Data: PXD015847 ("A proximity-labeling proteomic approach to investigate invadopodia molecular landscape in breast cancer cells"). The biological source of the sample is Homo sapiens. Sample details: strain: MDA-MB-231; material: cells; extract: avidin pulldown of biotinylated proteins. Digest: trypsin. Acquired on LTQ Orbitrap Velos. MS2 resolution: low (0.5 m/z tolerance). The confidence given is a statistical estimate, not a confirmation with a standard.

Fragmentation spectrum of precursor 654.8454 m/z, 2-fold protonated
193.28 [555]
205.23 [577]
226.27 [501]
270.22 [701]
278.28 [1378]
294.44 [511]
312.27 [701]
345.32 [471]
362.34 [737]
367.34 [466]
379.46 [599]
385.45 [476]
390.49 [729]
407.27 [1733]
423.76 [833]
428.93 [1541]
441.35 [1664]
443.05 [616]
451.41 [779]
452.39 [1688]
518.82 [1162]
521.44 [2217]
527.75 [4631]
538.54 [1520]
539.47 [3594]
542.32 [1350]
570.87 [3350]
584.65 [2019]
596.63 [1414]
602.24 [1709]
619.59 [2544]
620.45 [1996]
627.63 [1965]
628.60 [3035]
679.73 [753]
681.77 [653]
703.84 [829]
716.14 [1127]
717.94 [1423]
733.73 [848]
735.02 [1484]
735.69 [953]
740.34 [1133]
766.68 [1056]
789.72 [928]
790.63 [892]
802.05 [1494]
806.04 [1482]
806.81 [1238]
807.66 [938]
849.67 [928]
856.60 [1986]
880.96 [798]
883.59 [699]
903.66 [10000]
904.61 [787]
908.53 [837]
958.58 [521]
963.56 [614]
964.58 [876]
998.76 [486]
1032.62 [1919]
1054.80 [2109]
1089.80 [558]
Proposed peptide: YAVEILTWE[Carbamidomethyl]K
Confidence: 35%
Alternatives: another sequence or form, probability 65%
Measured neutral mass: 1307.676 Da
Fragment ions: 367.34 is y5 2+ | 423.76 is y6 2+ | 602.24 is y4-H2O